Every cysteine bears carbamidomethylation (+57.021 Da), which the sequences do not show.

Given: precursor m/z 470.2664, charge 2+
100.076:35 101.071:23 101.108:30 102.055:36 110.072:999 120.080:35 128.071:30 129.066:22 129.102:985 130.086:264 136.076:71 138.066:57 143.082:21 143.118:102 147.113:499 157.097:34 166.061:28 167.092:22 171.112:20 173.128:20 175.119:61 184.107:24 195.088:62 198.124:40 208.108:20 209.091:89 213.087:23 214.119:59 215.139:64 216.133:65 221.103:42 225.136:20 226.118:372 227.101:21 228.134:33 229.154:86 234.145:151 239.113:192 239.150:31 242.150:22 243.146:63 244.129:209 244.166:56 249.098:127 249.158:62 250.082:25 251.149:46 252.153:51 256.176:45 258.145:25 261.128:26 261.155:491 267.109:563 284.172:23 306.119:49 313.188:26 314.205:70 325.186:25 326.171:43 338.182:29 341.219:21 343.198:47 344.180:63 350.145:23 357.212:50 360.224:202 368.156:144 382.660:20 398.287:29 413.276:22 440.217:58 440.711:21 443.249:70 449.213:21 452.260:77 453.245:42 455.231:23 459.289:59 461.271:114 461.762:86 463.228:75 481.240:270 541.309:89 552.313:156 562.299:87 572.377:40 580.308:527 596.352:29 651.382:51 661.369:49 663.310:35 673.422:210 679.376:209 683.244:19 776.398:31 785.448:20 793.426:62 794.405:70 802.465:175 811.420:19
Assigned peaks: y1 (147.113) | y2 (261.155) | y3 (360.224) | y4 (459.289) | y5 (572.377) | y6 (673.422) | y7 (802.465) | b2 (267.109) | b3 (368.156) | b4 (481.240) | b5 (580.308) | b6 (679.376) | b7 (793.426) | y1-H2O (129.102) | y1-NH3 (130.086) | y2-H2O (243.146) | y2-NH3 (244.129) | y3-NH3 (343.198) | b2-H2O (249.098) | b3-H2O (350.145) | b4-H2O (463.228) | b5-H2O (562.299) | b6-H2O (661.369) | b7-NH3 (776.398) | a2 (239.113) | a4 (453.245) | a5 (552.313) | a6 (651.382) | int(VN) (214.119) | int(TL) (215.139) | int(VVN) (313.188) | int(TLV) (314.205) | int(ETL-H2O) (326.171) | int(ETL) (344.180) | int(TLVV) (413.276) | int(ETLV) (443.249) | immonium K (101.108) | immonium E (102.055) | immonium H (110.072)
Best match: HETLVVNK
Match probability: 99%
Molecular formula: C41H70N12O13
Calculated mass: 938.5185 Da
Share of listed intensity explained: 71%
Species: Marchantia polymorpha
Precursor neutral mass: 938.518 Da
Residues whose order the peaks leave open: none

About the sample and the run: The sample is from Marchantia polymorpha. enzyme=trypsin. Mass spectrometer Q Exactive Plus, fragmentation HCD.